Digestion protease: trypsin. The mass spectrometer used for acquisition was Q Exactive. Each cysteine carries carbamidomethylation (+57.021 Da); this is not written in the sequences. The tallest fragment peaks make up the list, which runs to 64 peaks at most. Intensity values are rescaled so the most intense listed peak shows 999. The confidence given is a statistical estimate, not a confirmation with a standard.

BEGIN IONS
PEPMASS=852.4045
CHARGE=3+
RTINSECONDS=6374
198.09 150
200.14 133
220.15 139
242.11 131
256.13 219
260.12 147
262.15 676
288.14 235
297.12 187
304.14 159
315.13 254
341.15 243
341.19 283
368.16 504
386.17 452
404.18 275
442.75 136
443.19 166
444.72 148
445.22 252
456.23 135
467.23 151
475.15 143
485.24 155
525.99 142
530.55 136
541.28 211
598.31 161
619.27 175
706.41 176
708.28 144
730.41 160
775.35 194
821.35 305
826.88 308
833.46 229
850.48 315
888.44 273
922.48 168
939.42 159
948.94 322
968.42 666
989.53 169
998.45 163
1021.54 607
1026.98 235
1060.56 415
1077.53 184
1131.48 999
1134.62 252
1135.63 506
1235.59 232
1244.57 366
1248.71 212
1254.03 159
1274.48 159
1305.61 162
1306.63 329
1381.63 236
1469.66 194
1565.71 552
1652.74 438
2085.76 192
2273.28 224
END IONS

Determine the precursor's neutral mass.
The calculation (m/z − 1.00728) × 3 returns 2554.192 Da.

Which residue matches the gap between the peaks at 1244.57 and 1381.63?
The peaks are 137.06 apart, matching histidine (H) with residue mass 137.06.

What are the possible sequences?
SGSTAVGVMISPSHIYFINCGDSR
Assignment confidence: high

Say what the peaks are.
262.15 → y(2)
708.28 → y(6)
821.35 → y(7)
968.42 → y(8)
1131.48 → y(9)
1244.57 → y(10)
1381.63 → y(11)
1565.71 → y(13)
1652.74 → y(14)
826.88 → y(14)(2+)
948.94 → y(16)(2+)
1026.98 → y(18)(2+)
404.18 → b(5)
315.13 → b(4)-H2O
386.17 → b(5)-H2O
485.24 → b(6)-H2O
242.11 → STA-H2O internal
260.12 → STA internal
288.14 → GVM internal

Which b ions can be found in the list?
b5.